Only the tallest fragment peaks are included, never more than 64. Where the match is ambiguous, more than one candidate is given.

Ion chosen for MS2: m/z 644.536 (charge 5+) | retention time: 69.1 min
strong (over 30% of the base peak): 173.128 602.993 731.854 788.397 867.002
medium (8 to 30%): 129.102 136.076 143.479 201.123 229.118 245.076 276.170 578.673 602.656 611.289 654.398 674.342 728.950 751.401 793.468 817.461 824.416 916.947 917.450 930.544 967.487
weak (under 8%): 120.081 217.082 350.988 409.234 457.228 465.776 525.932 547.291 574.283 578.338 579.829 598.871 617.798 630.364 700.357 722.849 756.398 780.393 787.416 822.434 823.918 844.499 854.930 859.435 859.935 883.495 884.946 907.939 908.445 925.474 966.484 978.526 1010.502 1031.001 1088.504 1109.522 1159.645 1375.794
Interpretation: FKPAPLYILDEVDAALDLSHTANIGM[+15.9949]M[+15.9949]IK
Confidence: 99%
Formula: C145H232N34O44S2 | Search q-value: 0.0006 | From protein: Mitotic chromosome and X-chromosome-associated protein mix-1 (mix-1, Q09591) | Protein positions: 1119-1147 | Species: Caenorhabditis elegans | Stretches of unproven order: F1-K2, P3-L6, L9-D10, T21-I24, G25-K29
Annotated peaks:
- imm. F, 120.081
- y1-H2O, 129.102
- imm. Y, 136.076
- b2, 276.170
- b7 2+, 409.234
- internal LDEV, 457.228
- b8 2+, 465.776
- y14 3+, 525.932
- y5-CH4SO, 547.291
- y10 2+, 574.283
- b10 2+, 579.829
- y5, 611.289
- y11 2+, 617.798
- b6, 654.398
- y12 2+, 674.342
- y13-H2O 2+, 722.849
- y13 2+, 731.854
- b13 2+, 751.401
- y14-CH4SO 2+, 756.398
- y14 2+, 788.397
- b7, 817.461
- b15 2+, 822.434
- y15 2+, 823.918
- y15 2+ 13C, 824.416
- y16 2+, 859.435
- y16 2+ 13C, 859.935
- y17-CH4SO 2+, 884.946
- y17-H2O 2+, 907.939
- y17-H2O 2+ 13C, 908.445
- y17 2+, 916.947
- y17 2+ 13C, 917.450
- b8, 930.544
- y18 2+, 966.484
- y9, 1010.502
- y19 2+, 1031.001

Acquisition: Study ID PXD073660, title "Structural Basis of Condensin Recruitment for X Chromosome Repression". The sample was sourced from Caenorhabditis elegans. Experimental condition: treatment: BS3 cross-linking; dose: 0.5 mM BS3; extract: in-gel trypsin digest of cross-linked bands. The proteins had been digested by trypsin. Note that the instrument was Orbitrap Ascend.